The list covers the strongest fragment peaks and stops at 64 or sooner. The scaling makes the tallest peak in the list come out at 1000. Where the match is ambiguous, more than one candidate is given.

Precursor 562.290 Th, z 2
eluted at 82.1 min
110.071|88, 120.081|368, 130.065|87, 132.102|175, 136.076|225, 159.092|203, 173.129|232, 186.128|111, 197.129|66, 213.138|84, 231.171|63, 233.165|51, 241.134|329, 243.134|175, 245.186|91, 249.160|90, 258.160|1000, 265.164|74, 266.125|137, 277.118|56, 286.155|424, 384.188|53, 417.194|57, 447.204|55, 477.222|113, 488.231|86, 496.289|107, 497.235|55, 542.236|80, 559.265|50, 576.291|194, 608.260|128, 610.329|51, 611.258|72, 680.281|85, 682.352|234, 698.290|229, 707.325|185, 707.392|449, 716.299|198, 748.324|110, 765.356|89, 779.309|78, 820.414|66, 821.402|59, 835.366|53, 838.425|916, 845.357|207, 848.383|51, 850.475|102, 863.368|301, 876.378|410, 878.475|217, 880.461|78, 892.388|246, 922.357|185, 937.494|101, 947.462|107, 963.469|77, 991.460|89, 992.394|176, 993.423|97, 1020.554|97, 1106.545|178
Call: WVMPNHQVL, probability 99%
Mods: none
Monoisotopic mass: 1122.5644 Da
Share of listed intensity explained: 41%
Backbone bonds with an ion: 8 of 8
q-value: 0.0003
From protein: Proline-rich acidic protein 1 (PRAP1, Q96NZ9)
Location: 129-137
Fragment annotation: a2 at 258.160, y7 at 838.425, b2 at 286.155, b7-NH3 at 876.378, immonium W at 159.092, int(PNHQV) at 576.291, y1 at 132.102, int(HQ) at 266.125, int(PNHQ) at 477.222, b6-NH3 at 748.324, y4 at 496.289, y8 at 937.494, b6 at 765.356, immonium H at 110.071, b8-NH3 2+ at 488.231, y2 at 231.171, y7-NH3 at 821.402, b3 at 417.194, b7 2+ at 447.204, y5 at 610.329

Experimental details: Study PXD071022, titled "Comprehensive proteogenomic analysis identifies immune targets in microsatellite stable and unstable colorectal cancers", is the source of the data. Derived from Homo sapiens. The sample: material: primary tumor tissue (colon); clinical group: colorectal adenocarcinoma; extract: HLA class I peptides (W6/32 immunoprecipitation). Digestion: none; peptides measured without protease treatment. Mass spectrometer: Orbitrap Ascend.